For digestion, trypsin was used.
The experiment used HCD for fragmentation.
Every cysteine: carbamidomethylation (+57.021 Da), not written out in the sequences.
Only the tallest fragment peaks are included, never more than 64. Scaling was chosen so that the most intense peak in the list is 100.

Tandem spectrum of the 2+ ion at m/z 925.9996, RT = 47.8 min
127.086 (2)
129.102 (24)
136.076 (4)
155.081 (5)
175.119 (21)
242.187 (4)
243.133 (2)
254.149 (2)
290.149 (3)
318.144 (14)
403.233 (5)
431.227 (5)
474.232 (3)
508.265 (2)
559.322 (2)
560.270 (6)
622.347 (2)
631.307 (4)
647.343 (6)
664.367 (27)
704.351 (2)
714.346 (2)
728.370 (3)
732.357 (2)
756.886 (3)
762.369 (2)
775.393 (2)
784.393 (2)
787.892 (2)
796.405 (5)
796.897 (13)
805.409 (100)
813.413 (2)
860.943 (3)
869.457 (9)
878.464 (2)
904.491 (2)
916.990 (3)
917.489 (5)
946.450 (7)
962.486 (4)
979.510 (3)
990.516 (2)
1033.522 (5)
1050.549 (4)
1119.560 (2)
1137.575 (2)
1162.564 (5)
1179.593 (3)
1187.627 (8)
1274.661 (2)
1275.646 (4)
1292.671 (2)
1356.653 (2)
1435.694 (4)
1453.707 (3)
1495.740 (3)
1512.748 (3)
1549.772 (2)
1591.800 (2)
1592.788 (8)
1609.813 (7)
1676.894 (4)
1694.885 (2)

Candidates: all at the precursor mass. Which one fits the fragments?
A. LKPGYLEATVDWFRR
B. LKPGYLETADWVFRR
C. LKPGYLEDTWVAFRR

A, LKPGYLEATVDWFRR.

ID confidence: secure, 99%
Peaks accounted for: PG-CO internal at 127.09, imm. Y at 136.08, PG internal at 155.08, y1 at 175.12, b2 at 242.19, LE internal at 243.13, PGY internal at 318.14, PGYL internal at 431.23, b5 at 559.32, PGYLE internal at 560.27, PGYLEA internal at 631.31, y4-NH3 at 647.34, y4 at 664.37, y11^2+ at 728.37, y12^2+ at 756.89, y5-NH3 at 762.37, y13-H2O^2+ at 796.41, y13-NH3^2+ at 796.90, y13^2+ at 805.41, y14-NH3^2+ at 860.94, y14^2+ at 869.46, y6 at 878.46, precursor-H2O^2+ at 916.99, precursor-NH3^2+ at 917.49, y7-NH3 at 962.49, y7 at 979.51, y8-NH3 at 1033.52, y8 at 1050.55, y9-NH3 at 1162.56, y9 at 1179.59, b11 at 1187.63, y10-H2O at 1274.66, y10-NH3 at 1275.65, y10 at 1292.67, y12-NH3 at 1495.74, y12 at 1512.75, y13-H2O at 1591.80, y13-NH3 at 1592.79, y13 at 1609.81, b14 at 1676.89